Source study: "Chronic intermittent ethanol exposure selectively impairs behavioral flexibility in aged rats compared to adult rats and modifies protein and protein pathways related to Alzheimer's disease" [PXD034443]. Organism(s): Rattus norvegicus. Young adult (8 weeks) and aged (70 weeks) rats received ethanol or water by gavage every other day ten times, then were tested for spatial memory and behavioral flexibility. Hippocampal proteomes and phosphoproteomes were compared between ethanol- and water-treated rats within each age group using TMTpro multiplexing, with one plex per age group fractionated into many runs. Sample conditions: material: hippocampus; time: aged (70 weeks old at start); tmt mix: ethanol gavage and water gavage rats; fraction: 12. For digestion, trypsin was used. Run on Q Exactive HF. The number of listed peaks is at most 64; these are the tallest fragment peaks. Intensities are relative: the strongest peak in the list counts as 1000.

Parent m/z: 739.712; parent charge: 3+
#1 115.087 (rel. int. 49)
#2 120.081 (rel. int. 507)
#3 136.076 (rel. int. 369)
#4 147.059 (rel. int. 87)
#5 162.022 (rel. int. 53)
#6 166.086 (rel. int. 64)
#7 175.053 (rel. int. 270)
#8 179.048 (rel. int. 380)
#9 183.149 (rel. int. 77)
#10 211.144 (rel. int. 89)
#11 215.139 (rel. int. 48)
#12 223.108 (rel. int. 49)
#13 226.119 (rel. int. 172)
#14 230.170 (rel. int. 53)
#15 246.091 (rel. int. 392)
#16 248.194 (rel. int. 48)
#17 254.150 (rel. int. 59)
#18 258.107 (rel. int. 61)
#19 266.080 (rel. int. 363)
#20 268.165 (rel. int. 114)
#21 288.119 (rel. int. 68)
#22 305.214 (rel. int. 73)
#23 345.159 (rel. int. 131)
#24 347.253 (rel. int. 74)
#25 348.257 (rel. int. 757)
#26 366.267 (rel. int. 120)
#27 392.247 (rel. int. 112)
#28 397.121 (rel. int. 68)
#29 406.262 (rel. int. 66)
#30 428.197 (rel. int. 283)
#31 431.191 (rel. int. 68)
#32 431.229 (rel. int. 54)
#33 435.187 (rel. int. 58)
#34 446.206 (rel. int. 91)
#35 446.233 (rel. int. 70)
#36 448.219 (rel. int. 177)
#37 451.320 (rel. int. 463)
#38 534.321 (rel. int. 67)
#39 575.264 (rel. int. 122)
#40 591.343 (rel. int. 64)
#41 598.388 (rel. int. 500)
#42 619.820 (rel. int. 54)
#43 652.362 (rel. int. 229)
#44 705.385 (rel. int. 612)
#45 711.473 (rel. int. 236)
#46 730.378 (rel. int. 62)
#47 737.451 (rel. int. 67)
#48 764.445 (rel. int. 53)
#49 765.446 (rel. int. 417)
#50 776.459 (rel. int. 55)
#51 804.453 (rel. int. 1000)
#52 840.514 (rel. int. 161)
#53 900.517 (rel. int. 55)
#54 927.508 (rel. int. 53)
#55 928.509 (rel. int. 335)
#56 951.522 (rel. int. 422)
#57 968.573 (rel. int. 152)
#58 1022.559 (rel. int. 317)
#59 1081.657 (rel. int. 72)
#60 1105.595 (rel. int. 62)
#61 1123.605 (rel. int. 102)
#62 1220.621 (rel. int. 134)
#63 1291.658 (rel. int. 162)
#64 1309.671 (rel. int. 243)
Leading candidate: (tmtpro)-TQGNVFATDAILATLMSC(cam)
How sure: near certain, 99%
Other possibilities: none in contention
Mods: a TMTpro tag on the N-terminus and carbamidomethylation on C18; Chemical formula: C89[13C]7H158N22[15N]2O31S2; Calculated mass: 2216.1142 Da; Share of listed intensity explained: 41%; Protein match: Eukaryotic translation initiation factor 3 subunit D (Eif3d, Q6AYK8); Position in protein: 241-258; Taxon: Rattus norvegicus; Precursor neutral mass: 2216.114 Da; Specificity: one end was not made by the enzyme
Fragment matches: 804.453 = b5 | 705.385 = b4 | 120.081 = immonium F | 951.522 = b6 | 179.048 = y1 | 266.080 = y2 | 1022.559 = b7 | 1309.671 = b10 | 1291.658 = b10-H2O | 1220.621 = b9-H2O | 1123.605 = b8 | 305.214 = cleaved tag | 397.121 = y3 | 288.119 = internal-ATD | 534.321 = b2 | 406.262 = b1 | 591.343 = b3 | 1105.595 = b8-H2O | 435.187 = internal-FATD | 776.459 = a5